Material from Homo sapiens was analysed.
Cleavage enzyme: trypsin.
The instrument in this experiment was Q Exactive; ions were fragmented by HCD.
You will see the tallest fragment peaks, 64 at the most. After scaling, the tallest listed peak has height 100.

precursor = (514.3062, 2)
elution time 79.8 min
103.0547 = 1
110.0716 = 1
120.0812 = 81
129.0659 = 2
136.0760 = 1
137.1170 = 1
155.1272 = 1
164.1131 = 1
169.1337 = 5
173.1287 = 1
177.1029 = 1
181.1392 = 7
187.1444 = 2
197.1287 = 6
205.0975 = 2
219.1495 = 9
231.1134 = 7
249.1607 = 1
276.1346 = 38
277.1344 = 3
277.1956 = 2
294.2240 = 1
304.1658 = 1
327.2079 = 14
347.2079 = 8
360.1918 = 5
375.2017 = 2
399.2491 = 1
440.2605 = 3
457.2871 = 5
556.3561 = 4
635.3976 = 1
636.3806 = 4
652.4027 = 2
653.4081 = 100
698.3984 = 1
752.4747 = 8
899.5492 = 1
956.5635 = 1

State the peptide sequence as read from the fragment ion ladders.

The 2+ precursor at m/z 514.3062 corresponds to a neutral mass of 1026.598 Da.

y series | from C-terminus | start H2O + H+ (19.018):
y1 181.1392: +162.1214 = R(+6.02)
y2 294.2240: +113.0848 = L/I
y3 457.2871: +163.0631 = Y
y4 556.3561: +99.0690 = V
y5 653.4081: +97.0520 = P
y6 752.4747: +99.0666 = V
y7 899.5492: +147.0745 = F
y8 956.5635: +57.0143 = G
From the final y ion to the whole peptide (MH+): 71.04 = A

b ions, from the N-terminus, starting at a proton (1.007):
b? 129.0659: +128.0586 = a gap that fits Q, or A + G (order open)
b? 276.1346: +147.0687 = F
b? 375.2017: +99.0671 = V

Spectrum assigned to AGFVPVYLR[+6.0201] (calc. 1026.596 Da). These steps cannot tell L from I.

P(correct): 99%
Identified fragments: 120.0812 Imm-F; 129.0659 b2; 136.0760 Imm-Y; 164.1131 y1-NH3; 169.1337 int(VP-CO); 177.1029 int(GF-CO); 181.1392 y1; 197.1287 int(VP); 205.0975 int(GF); 276.1346 b3; 277.1956 y2-NH3; 294.2240 y2; 304.1658 int(GFV); 327.2079 y5^2; 347.2079 a4; 360.1918 int(PVY); 375.2017 b4; 440.2605 y3-NH3; 457.2871 y3; 556.3561 y4; 636.3806 y5-NH3; 653.4081 y5; 752.4747 y6; 899.5492 y7; 956.5635 y8